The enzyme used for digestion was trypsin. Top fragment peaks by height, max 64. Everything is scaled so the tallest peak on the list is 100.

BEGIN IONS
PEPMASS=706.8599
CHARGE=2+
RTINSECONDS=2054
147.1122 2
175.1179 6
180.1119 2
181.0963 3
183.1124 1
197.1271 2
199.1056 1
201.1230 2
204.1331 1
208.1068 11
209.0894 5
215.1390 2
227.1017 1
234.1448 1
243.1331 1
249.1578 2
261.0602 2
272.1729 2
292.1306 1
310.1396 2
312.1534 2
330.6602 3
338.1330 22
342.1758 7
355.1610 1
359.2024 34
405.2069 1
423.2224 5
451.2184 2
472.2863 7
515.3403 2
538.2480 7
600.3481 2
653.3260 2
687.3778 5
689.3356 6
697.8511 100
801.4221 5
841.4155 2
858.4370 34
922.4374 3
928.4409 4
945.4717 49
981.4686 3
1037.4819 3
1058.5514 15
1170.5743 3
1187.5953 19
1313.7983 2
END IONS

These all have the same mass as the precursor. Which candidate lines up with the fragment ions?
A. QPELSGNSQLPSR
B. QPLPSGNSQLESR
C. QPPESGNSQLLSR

A (QPELSGNSQLPSR).

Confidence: 0.99
Ions assigned: 175.1179 y(1); 183.1124 int(LS-H2O); 199.1056 int(PE-CO); 201.1230 int(LS); 208.1068 b(2)-H2O; 209.0894 b(2)-NH3; 215.1390 int(EL-CO); 227.1017 int(PE); 243.1331 int(EL); 338.1330 b(3)-NH3; 342.1758 y(3)-NH3; 355.1610 b(3); 359.2024 y(3); 451.2184 b(4)-NH3; 472.2863 y(4); 538.2480 b(5)-NH3; 600.3481 y(5); 687.3778 y(6); 697.8511 prec-H2O²⁺; 801.4221 y(7); 841.4155 y(8)-NH3; 858.4370 y(8); 928.4409 y(9)-NH3; 945.4717 y(9); 1037.4819 b(10)-NH3; 1058.5514 y(10); 1170.5743 y(11)-NH3; 1187.5953 y(11)